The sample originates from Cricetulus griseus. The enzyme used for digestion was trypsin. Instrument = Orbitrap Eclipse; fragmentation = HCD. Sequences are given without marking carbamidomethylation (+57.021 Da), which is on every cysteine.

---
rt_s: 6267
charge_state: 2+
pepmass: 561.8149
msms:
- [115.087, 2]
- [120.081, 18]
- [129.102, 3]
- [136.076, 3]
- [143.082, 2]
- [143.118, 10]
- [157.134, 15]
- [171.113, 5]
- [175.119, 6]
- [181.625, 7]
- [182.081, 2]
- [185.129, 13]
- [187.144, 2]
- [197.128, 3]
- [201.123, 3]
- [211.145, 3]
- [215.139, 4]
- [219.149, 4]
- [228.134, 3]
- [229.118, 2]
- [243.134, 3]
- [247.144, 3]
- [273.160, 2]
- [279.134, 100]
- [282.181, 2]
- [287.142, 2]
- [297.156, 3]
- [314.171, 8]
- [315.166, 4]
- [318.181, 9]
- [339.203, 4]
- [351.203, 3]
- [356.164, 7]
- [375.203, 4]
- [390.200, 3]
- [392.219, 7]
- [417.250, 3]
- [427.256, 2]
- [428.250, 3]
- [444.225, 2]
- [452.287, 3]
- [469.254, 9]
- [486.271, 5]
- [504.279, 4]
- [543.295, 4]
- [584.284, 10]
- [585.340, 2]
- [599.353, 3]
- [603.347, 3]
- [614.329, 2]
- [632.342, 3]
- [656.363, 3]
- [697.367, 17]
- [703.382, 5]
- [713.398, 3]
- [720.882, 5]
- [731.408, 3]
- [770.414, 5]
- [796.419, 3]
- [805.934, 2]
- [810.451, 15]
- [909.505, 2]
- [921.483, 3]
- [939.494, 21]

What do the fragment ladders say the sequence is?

The precursor sits at m/z 561.8149 with charge 2+, so the neutral mass is 1121.615 Da.

y series read C-terminus first; origin at water plus a proton (19.018):
y1 182.081: +163.063 = Y
y2 279.134: +97.053 = P
y3 392.219: +113.085 = L/I
Last y ion to MH+: 730.40 = a stretch that the mass alone does not identify

With a proton (1.007) as the starting point, the b ladder from the N-terminus reads:
b2 171.113: +170.106 = maybe A + V, or G + L/I; order not shown
b3 318.181: +147.068 = F
b4 417.250: +99.069 = V
b6 632.342: +215.092 = maybe N + T, or Q + S; order not shown
b7 731.408: +99.066 = V
Between the last b ion and the whole peptide (MH+ - H2O): 373.20 = a stretch that the mass alone does not identify

So far the sequence reads <gap 170.106>FV<gap 215.092>VLPY, with masses in place of the unread parts. Read L as L or I.

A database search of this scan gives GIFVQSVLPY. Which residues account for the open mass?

170.106: GI, 170.106 by calculation
215.092: QS, 215.091 by calculation
Whole peptide: calculated 1121.612 Da, measured 1121.615.

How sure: 98%
What each peak is:
m/z 182.081: y1
m/z 279.134: y2
m/z 392.219: y3
m/z 171.113: b2
m/z 318.181: b3
m/z 417.250: b4
m/z 632.342: b6
m/z 731.408: b7
m/z 614.329: b6-H2O
m/z 713.398: b7-H2O
m/z 143.118: a2
m/z 211.145: internal-LP
m/z 219.149: internal-FV-CO
m/z 228.134: internal-VQ
m/z 247.144: internal-FV
m/z 297.156: internal-VQS-H2O
m/z 315.166: internal-VQS
m/z 375.203: internal-FVQ
m/z 428.250: internal-QSVL
m/z 120.081: Imm-F
m/z 136.076: Imm-Y